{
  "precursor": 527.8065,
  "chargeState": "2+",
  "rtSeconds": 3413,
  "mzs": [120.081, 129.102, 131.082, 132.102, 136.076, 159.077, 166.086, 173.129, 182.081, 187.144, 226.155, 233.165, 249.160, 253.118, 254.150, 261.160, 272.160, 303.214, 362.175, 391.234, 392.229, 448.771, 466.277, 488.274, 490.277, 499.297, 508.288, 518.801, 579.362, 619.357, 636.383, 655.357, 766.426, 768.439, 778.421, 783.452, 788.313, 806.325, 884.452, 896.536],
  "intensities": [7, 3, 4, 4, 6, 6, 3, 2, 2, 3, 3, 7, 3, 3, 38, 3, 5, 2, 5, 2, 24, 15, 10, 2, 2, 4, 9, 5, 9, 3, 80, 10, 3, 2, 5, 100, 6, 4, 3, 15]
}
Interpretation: GTIFGIYRK
Confidence in the match: almost certain
Competing matches: none in contention
Modified residues: none | Monoisotopic mass: 1053.5971 Da | Error: +1.3 ppm | Share of listed intensity explained: 83% | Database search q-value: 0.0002 | Source protein: Fructose-1,6-bisphosphatase 1 (FBP1, P09467) | Protein positions: 134-142
Peak identities:
m/z 303.214: y2
m/z 466.277: y3
m/z 579.362: y4
m/z 636.383: y5
m/z 783.452: y6
m/z 392.229: y6²⁺
m/z 896.536: y7
m/z 448.771: y7²⁺
m/z 499.297: y8²⁺
m/z 159.077: b2
m/z 272.160: b3
m/z 129.102: y1-H2O
m/z 619.357: y5-NH3
m/z 766.426: y6-NH3
m/z 254.150: b3-H2O
m/z 131.082: a2
m/z 518.801: prec-H2O²⁺
m/z 233.165: internal IF-CO
m/z 261.160: internal IF
m/z 490.277: internal GIYR
m/z 120.081: immonium F
m/z 136.076: immonium Y

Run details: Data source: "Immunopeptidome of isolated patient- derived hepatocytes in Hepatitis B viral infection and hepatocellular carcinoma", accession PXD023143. Organism of origin: Homo sapiens. Sample details: extract: HLA-I bound peptides (immunoprecipitation). A protease was not used on the sample before the peptides were measured. Instrument = Orbitrap Fusion Lumos; fragmentation = HCD.